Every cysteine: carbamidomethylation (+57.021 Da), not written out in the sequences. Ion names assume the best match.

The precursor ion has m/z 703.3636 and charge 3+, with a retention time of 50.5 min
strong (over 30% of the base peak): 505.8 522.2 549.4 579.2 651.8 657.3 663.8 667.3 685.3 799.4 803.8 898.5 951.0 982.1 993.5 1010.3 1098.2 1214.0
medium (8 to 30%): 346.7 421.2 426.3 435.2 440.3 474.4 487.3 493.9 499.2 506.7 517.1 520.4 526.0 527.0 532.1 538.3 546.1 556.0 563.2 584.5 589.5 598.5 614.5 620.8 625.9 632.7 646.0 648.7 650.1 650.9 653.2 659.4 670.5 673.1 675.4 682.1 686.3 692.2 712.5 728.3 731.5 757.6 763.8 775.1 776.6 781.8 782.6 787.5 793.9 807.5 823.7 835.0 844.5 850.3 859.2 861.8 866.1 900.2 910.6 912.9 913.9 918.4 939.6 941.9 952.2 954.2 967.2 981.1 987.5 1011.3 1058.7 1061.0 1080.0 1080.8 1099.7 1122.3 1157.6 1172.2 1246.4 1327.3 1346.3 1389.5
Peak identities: 421.2: y3; 522.2: y4; 650.1: y5; 526.0: y9(2+); 667.3: y12(2+); 987.5: b9; 793.9: b15(2+); 844.5: b16(2+)
Plausible peptides:
1. LVCATTEDPASSLLQTFVR - fairly high
Calculated mass: 2107.0620 Da; Matched intensity: 8%; Backbone bonds with an ion: 6 of 18; Protein's organism: Trichococcus patagoniensis; Order not shown by the fragments: L1-E7, D8-P9, S11-L14, F17-R19

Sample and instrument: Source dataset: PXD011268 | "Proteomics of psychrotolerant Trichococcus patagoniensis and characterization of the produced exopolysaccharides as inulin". Sampled organism(s): Trichococcus patagoniensis. Conditions of this sample: strain: DSM 18806T; material: cells; treatment: growth at 30 °C; extract: French press lysate, in-gel tryptic digest; fraction: gel slice a. Proteolysis: trypsin. The instrument was LTQ Orbitrap, and the fragmentation method was CID. Fragment tolerance: 0.5 m/z.